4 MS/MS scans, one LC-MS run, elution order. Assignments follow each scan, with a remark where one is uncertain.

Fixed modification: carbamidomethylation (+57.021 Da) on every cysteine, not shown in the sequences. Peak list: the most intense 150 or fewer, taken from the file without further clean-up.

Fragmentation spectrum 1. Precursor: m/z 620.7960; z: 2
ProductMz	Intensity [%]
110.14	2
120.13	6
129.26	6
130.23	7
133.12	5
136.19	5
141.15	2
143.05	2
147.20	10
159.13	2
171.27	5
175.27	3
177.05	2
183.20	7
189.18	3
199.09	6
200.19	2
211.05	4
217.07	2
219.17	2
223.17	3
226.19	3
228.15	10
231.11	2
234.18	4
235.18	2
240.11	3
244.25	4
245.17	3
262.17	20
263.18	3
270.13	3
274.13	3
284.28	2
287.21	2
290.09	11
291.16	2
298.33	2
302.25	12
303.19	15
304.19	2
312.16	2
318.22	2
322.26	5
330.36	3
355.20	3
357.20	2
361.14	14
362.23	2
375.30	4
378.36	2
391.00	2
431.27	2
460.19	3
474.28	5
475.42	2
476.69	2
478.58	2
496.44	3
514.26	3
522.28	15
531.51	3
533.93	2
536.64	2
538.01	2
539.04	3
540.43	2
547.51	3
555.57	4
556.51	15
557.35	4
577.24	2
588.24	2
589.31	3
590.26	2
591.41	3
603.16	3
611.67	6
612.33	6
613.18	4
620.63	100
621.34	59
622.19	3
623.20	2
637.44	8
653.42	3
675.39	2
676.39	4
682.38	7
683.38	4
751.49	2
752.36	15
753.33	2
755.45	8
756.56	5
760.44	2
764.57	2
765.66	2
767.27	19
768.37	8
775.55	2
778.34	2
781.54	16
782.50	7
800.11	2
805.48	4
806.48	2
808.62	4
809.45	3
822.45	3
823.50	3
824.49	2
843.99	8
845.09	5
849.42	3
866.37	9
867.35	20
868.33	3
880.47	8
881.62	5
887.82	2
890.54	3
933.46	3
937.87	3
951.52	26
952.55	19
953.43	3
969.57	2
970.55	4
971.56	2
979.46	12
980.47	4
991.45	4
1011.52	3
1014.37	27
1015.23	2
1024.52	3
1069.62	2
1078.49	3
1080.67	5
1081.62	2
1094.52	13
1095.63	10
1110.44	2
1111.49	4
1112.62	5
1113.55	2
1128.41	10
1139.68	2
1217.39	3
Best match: CEAVVADVLDK plus a sodium ion in place of a proton (+21.982 Da), site not determined
Probability: 90%
Alternative assignments: none
What each peak is: 133.12 is a1, 147.20 is y1, 262.17 is y2, 290.09 is b2, 357.20 is y3-H2O, 361.14 is b3, 362.23 is b3 iso1, 375.30 is y3, 460.19 is b4, 474.28 is y4, 682.38 is y6, 683.38 is y6 iso1, 767.27 is b7, 768.37 is b7 iso1, 781.54 is y7, 782.50 is y7 iso1, 866.37 is b8, 880.47 is y8, 881.62 is y8 iso1, 951.52 is y9, 952.55 is y9 iso1, 979.46 is b9, 980.47 is b9 iso1, 1080.67 is y10, 1081.62 is y10 iso1, 1094.52 is b10, 1095.63 is b10 iso1

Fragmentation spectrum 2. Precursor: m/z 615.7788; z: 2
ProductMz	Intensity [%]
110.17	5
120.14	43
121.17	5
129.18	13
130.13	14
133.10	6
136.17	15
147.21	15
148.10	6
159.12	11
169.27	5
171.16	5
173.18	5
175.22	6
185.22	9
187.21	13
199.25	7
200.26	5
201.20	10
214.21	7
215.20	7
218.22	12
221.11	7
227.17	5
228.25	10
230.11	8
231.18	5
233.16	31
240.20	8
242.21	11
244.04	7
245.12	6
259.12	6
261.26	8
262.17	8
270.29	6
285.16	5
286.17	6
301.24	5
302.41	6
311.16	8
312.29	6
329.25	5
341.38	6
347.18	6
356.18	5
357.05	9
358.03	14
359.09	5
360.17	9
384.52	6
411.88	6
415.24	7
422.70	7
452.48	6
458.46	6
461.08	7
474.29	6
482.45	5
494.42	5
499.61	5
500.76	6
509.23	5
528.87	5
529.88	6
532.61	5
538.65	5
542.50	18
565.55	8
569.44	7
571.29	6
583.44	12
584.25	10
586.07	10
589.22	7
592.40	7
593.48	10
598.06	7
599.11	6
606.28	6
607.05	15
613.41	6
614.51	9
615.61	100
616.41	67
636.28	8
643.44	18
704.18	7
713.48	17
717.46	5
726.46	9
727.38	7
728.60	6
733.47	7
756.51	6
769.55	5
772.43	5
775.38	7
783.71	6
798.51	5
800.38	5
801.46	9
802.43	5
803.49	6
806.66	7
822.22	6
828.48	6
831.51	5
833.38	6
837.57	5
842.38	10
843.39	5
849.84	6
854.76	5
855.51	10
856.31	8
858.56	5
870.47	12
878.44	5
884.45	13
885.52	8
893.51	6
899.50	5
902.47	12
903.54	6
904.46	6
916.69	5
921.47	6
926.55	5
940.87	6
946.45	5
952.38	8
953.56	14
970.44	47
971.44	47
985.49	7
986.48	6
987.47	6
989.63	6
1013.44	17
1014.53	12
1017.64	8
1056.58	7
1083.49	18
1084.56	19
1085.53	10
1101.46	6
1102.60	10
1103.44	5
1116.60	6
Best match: FLDELEDEAK with a sodium ion in place of a proton (+21.982 Da); the site is not settled
Probability: 90%
Alternative assignments: none
What each peak is: 129.18 is y1-H2O, 130.13 is y1-NH3, 147.21 is y1, 201.20 is y2-NH3, 218.22 is y2, 233.16 is a2, 261.26 is b2, 329.25 is y3-H2O, 347.18 is y3, 542.50 is y9++, 607.05 is p-H2O++, 613.41 is y5, 726.46 is y6, 855.51 is y7, 884.45 is b7, 885.52 is b7 iso1, 970.44 is y8, 1013.44 is b8, 1014.53 is b8 iso1, 1083.49 is y9, 1084.56 is b9, 1085.53 is b9 iso1

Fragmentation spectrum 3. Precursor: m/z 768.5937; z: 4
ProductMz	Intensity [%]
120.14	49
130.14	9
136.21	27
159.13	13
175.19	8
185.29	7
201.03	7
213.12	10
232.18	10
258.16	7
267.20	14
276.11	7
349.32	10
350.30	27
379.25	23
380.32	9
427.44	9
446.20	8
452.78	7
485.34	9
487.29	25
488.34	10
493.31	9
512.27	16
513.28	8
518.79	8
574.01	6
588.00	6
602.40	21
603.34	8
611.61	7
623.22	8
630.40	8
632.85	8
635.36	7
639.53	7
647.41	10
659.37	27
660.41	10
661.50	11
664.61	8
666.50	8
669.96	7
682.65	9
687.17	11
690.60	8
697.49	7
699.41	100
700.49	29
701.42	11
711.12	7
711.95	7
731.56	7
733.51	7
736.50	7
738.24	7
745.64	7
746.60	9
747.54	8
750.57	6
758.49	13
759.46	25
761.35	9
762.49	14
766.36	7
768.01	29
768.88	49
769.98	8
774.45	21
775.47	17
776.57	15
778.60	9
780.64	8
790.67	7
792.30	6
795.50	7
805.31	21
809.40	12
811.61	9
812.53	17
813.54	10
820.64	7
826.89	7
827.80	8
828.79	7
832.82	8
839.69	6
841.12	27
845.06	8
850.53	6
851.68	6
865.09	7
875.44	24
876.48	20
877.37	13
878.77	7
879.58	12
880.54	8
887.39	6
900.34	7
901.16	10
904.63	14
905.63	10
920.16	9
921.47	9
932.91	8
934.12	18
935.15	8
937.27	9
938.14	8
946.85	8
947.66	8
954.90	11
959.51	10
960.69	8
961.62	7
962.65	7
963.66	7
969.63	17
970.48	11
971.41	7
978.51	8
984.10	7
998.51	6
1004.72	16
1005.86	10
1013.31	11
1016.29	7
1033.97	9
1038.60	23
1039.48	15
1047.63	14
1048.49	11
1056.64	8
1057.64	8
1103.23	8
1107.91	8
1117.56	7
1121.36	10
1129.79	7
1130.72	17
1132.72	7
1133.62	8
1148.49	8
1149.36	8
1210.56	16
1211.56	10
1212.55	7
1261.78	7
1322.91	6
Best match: GAMM[Oxidation]GCSNPHPHCQVWASSFLPDIAQR at M+1
Probability: 55%
Alternative assignments: GAM[Oxidation]MGCSNPHPHCQVWASSFLPDIAQR at M+1 35%
Same sequence; the site is what is uncertain.
What each peak is, taking the likeliest candidate: 120.14 is immonium F, 159.13 is immonium W, 175.19 is y1, 232.18 is a3, 446.20 is b5-H2O, 487.29 is y4, 488.34 is y4 iso1, 602.40 is y5, 603.34 is y5 iso1, 647.41 is b12++, 699.41 is y6, 700.49 is y6 iso1, 745.64 is y13++, 795.50 is y7-NH3, 809.40 is y14++, 812.53 is y7, 813.54 is y7 iso1, 841.12 is b15++, 934.12 is b16++, 959.51 is y8, 969.63 is b17++, 1056.64 is b19++, 1133.62 is y10

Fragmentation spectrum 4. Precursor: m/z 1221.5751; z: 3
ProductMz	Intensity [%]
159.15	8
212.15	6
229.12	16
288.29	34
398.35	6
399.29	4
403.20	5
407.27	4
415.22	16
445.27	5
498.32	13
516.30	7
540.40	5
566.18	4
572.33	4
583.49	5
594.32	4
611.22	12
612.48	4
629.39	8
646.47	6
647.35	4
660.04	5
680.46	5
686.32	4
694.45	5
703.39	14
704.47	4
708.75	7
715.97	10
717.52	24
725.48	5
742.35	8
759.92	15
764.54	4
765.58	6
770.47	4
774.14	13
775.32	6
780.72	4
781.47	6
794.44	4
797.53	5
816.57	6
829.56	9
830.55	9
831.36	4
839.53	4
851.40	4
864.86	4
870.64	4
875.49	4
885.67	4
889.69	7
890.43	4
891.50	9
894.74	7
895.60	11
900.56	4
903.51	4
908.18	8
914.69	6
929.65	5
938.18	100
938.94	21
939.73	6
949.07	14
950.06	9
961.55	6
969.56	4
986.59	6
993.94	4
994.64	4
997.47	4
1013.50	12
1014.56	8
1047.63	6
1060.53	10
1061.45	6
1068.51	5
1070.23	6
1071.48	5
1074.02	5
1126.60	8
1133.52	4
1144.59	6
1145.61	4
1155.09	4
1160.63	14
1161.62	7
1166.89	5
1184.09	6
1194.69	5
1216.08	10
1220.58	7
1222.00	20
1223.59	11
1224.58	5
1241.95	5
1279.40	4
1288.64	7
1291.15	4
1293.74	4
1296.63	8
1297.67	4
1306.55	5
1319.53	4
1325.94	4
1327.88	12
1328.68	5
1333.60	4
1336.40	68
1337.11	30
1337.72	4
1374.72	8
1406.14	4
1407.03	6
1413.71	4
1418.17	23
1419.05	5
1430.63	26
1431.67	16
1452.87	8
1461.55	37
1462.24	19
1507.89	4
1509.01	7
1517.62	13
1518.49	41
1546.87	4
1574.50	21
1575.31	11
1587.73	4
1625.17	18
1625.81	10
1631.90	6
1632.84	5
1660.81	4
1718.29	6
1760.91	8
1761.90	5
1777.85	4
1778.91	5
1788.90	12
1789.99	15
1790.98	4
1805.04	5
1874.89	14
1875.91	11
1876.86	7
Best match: NNWTLLSYPGAGHLIEPPYSPLCCASTTHDLR with a sodium ion in place of a proton (+21.982 Da); the site is not settled
Probability: 90%
Alternative assignments: none
What each peak is: 159.15 is immonium W, 229.12 is b2, 288.29 is y2, 403.20 is y3, 415.22 is b3, 498.32 is b4-H2O, 516.30 is b4, 540.40 is y4, 611.22 is b5-H2O or y10++, 629.39 is b5, 715.97 is y12++, 742.35 is y6 or b6, 829.56 is y7 or b7, 891.50 is y24+++, 900.56 is y8, 938.18 is y16++, 1013.50 is y17++, 1060.53 is y9, 1061.45 is y9 iso1, 1126.60 is y19++, 1223.59 is y21++, 1333.60 is y11, 1336.40 is y24++, 1430.63 is y12, 1431.67 is y12 iso1, 1461.55 is y26++ or b26++, 1517.62 is y13, 1574.50 is y28++, 1625.17 is y29++, 1777.85 is y15, 1778.91 is y15 iso1, 1788.90 is b16, 1789.99 is b16 iso1, 1874.89 is y16, 1875.91 is y16 iso1

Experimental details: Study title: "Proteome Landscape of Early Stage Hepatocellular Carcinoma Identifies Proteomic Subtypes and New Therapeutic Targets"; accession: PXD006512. The sample analysed here came from Homo sapiens. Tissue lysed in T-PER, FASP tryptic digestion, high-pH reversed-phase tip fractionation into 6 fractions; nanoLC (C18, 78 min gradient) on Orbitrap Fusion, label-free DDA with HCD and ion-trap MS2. enzyme=trypsin. Instrument: Orbitrap Fusion, HCD. Expect fragment mass errors of up to 0.5 m/z.